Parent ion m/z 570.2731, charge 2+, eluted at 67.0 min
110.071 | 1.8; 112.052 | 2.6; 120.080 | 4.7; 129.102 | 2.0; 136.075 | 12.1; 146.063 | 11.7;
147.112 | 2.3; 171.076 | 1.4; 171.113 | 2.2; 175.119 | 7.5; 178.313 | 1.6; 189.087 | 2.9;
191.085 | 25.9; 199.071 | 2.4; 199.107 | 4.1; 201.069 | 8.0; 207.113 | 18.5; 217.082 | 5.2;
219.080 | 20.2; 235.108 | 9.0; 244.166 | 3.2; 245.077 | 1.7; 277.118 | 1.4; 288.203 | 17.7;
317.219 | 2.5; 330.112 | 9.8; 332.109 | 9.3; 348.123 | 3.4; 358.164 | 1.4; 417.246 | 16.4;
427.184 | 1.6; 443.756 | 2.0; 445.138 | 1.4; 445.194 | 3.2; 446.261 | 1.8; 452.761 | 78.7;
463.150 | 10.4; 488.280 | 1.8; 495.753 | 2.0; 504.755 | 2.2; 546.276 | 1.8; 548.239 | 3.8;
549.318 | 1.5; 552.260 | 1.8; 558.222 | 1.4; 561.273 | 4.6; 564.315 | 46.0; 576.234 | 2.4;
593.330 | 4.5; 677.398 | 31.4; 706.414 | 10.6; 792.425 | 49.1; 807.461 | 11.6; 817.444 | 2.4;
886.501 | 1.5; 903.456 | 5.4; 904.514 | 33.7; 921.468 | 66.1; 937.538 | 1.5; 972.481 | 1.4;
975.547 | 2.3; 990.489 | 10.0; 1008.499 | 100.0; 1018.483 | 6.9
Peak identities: y1 +R at 175.119, y2 +L at 288.203, y3 +E at 417.246, y4 +F at 564.315, y5 +L at 677.398, y6 +D at 792.425, y7 +E at 921.468, y8 +S at 1008.499, y8²⁺ at 504.755, b2 +MS at 219.080, b3 +E at 348.123, b4 +D at 463.150, b5 +L at 576.234, y7-H2O at 903.456, y8-H2O at 990.489, y8-H2O²⁺ at 495.753, b2-H2O at 201.069, b3-H2O at 330.112, b4-H2O at 445.138, b5-H2O at 558.222, a2 at 191.085, a5 at 548.239, prec-H2O²⁺ at 561.273, int. SE-CO at 189.087, int. SE-H2O at 199.071, int. SE at 217.082, int. ED at 245.077, int. FE at 277.118, int. SED at 332.109, int. EDL at 358.164, int. SEDL at 445.194, imm. F at 120.080
Potential peptides:
1) MSEDLFELR, very high
Mods: none
Formula: C49H78N12O17S
Calculated mass: 1138.5329 Da

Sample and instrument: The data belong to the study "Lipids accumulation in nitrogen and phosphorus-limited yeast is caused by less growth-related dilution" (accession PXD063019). The study covers Yarrowia lipolytica and Rhodotorula toruloides. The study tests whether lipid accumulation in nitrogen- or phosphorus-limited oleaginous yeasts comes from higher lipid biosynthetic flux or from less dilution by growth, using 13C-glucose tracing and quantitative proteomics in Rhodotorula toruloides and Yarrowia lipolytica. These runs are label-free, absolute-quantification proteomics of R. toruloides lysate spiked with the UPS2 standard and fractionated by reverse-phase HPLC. Cleavage enzyme: trypsin. Ion dissociation was performed by HCD.